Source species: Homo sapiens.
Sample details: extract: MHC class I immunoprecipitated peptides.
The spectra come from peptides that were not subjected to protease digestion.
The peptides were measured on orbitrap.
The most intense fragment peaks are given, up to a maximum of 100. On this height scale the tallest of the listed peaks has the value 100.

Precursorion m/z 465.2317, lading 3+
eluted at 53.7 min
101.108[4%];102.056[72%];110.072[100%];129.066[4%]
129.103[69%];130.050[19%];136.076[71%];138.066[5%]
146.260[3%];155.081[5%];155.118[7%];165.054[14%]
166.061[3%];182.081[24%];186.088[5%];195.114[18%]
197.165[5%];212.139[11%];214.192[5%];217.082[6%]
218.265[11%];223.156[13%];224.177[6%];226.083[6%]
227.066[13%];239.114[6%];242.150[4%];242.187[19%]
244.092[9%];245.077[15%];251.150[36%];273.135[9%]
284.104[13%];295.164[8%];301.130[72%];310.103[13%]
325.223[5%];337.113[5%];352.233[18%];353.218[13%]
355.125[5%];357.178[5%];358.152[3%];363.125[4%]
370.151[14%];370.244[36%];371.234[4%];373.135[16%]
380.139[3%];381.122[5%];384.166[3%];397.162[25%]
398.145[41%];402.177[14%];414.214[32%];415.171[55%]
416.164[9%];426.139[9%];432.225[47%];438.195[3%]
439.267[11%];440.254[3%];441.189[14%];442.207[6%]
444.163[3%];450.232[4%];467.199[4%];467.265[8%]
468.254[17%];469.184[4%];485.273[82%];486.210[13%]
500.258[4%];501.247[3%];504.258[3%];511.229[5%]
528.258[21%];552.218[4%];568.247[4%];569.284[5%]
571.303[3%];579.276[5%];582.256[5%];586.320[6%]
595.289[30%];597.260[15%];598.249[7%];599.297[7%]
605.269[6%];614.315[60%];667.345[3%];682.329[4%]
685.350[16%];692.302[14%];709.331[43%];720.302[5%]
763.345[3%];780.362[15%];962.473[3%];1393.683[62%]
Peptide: KLQDEANYHLY (confidence 99%)
Modified residues: none | Calculated mass: 1392.6674 Da | Mass error: +4.2 ppm | Bond coverage: 9 of 10 | Protein: Receptor-interacting serine/threonine-protein kinase 1 (RIPK1, Q13546) | Position in protein: 377-387 | Measured neutral mass: 1392.673 Da | Order not shown by the fragments: K1-L2
Peak assignments:
101.11,a1
102.06,E immonium
110.07,H immonium
136.08,Y immonium
182.08,y1
186.09,int AN
214.19,a2
217.08,int DE-CO
223.16,int HL-CO
224.18,b2-H2O
227.07,int DE-H2O
242.15,int LQ
242.19,b2
244.09,int QD
245.08,int DE
251.15,int HL
273.14,int YH-CO
295.16,y2
301.13,int YH
352.23,b3-H2O
353.22,b3-NH3
355.13,int QDE-H2O
357.18,int LQD
370.24,b3
373.14,int QDE
414.21,y3-H2O
415.17,int NYH
432.23,y3
467.27,b4-H2O
485.27,b4
486.21,int ANYH
528.26,int NYHL
586.32,a5
595.29,y4
614.32,b5
667.35,b6-H2O
685.35,b6
692.30,y5-NH3
709.33,y5
763.35,y6-NH3
780.36,y6
1393.68,precursor